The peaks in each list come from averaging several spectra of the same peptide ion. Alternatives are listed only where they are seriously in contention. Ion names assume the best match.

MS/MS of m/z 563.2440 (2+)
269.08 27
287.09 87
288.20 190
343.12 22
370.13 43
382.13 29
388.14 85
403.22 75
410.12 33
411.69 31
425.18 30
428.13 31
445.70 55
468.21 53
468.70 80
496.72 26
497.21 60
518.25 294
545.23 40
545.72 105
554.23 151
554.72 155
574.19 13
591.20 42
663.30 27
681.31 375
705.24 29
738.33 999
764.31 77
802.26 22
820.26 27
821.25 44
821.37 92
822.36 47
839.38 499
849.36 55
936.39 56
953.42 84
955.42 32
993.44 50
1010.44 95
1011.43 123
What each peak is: [(288.20, "y2"), (403.22, "y3"), (518.25, "y4"), (681.31, "y5"), (738.33, "y6"), (839.38, "y7"), (953.42, "y8"), (1010.44, "y9"), (287.09, "b3"), (388.14, "b4"), (663.30, "y5-H2O"), (821.37, "y7-H2O"), (936.39, "y8-NH3"), (468.21, "y8-H2O++"), (468.70, "y8-NH3++"), (496.72, "y9-H2O++"), (497.21, "y9-NH3++"), (269.08, "b3-H2O"), (370.13, "b4-H2O"), (428.13, "b5-NH3"), (591.20, "b6-NH3"), (705.24, "b7-H2O"), (820.26, "b8-H2O"), (821.25, "b8-NH3"), (554.23, "precursor-H2O++"), (554.72, "precursor-NH3++"), (822.36, "y7-H2O isotope")]
Sequence: N[+0.9840]GNTGYDDIR
Certainty: 95%
Calculated monoisotopic mass: 1124.4734 Da | Matched intensity: 84% | Bond coverage: 8 of 9 | Protein match: Transketolase, chloroplastic (Q7SIC9) | Species: Zea mays | Order not shown by the fragments: I9-R10

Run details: The biological material was derived from Zea mays. Fragmentation: CID.